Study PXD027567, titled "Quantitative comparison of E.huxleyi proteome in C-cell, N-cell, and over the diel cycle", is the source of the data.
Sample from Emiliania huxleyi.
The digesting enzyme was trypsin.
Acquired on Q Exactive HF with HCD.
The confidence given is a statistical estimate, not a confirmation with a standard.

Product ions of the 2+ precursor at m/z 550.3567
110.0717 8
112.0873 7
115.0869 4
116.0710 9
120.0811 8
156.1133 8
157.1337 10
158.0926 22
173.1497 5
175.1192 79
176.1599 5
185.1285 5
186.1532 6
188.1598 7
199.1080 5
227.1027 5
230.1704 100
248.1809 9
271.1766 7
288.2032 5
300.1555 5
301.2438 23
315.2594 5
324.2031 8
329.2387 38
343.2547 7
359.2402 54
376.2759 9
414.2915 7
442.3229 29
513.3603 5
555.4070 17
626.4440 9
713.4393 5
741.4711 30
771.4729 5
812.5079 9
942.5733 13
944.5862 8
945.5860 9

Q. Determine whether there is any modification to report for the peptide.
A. Yes, record a TMT 6/10/11-plex tag on the N-terminus.

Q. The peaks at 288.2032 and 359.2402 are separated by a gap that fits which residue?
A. The gap is 71.0370, which matches alanine (A), residue mass 71.0371.

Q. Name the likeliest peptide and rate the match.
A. [+229.1629]-VLLADALR, confident

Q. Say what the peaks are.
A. 112.0873 immonium R-NH3, 157.1337 internal-LA-CO, 158.0926 y1-NH3, 175.1192 y1, 185.1285 internal-LA, 230.1704 intact tag, 271.1766 y2-NH3, 288.2032 y2, 300.1555 internal-LAD, 301.2438 a1, 329.2387 b1, 359.2402 y3, 442.3229 b2, 555.4070 b3, 626.4440 b4, 741.4711 b5, 771.4729 y7, 812.5079 b6

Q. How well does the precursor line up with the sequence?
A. The deviation from the calculated m/z of 550.3555 is +2.2 ppm.